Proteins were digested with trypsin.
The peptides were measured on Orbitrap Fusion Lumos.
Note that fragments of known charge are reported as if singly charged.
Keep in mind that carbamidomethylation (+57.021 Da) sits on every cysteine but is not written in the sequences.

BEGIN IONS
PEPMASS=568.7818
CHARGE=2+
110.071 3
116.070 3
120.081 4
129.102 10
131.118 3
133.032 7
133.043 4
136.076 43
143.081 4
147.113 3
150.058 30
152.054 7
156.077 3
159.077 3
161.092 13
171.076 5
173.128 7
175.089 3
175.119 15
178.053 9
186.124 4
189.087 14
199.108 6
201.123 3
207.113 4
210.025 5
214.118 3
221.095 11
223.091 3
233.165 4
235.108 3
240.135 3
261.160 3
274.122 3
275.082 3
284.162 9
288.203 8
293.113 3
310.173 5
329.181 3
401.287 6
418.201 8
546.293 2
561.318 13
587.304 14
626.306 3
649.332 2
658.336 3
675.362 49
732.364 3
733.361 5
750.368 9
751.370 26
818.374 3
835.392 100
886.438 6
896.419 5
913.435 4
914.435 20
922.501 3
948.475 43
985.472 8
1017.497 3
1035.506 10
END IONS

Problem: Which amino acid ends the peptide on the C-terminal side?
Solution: Arginine (R).

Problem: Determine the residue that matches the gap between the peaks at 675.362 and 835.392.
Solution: The separation is 160.030, consistent with cysteine (C) with carbamidomethylation at residue mass 160.031.

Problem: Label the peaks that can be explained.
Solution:
m/z 835.392: y6
m/z 675.362: y5
m/z 948.475: y7
m/z 175.119: y1
m/z 189.087: b2
m/z 561.318: y4
m/z 161.092: a2
m/z 1035.506: y8
m/z 284.162: b3-18
m/z 418.201: y6^2
m/z 288.203: y2
m/z 173.128: internal-SL-28
m/z 401.287: y3
m/z 171.076: b2-18
m/z 133.043: immonium C(cam)
m/z 201.123: internal-SL
m/z 275.082: internal-CN
m/z 658.336: y5-17
m/z 274.122: internal-LC
m/z 1017.497: y8-18

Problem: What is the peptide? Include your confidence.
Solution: TSLCNCLLR (prob. 0.99)

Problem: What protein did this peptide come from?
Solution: Nucleolus and neural progenitor protein (Nepro, Q8R2U2), residues 422 to 430.